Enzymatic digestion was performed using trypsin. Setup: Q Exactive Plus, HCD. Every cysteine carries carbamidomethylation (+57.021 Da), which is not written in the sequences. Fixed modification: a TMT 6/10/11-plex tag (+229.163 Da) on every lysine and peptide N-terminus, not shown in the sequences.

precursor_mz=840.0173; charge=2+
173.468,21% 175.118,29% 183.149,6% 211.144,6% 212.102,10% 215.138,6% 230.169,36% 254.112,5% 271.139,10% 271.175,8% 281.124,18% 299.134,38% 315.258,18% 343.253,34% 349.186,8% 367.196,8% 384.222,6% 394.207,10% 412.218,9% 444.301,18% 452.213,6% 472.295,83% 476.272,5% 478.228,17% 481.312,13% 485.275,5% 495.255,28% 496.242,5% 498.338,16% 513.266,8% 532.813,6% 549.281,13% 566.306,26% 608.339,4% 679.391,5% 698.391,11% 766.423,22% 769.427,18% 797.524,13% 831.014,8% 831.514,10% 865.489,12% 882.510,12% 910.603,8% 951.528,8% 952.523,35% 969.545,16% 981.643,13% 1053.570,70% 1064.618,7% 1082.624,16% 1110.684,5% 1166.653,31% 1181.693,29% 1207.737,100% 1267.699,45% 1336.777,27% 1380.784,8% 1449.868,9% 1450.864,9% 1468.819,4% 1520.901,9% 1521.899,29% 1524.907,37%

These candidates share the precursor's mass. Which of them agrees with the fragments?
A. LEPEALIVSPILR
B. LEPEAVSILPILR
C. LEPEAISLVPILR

The answer is C, LEPEAISLVPILR. Matches (b and y ions) = 14 for A, 12 for B and 16 for C.

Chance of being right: 99%
Annotation:
175.12,y1
183.15,internal-PI-28
211.14,internal-PI
230.17,tag ion
271.18,y2-17
315.26,a1
343.25,b1
444.30,a2
472.30,b2
481.31,y4-17
498.34,y4
698.39,b4
769.43,b5
797.52,y7
831.01,prec-18^2+
831.51,prec-18^2+ isotope
882.51,b6
910.60,y8
951.53,b7-18
969.55,b7
981.64,y9
1064.62,b8-18
1082.62,b8
1110.68,y10
1181.69,b9
1207.74,y11
1336.78,y12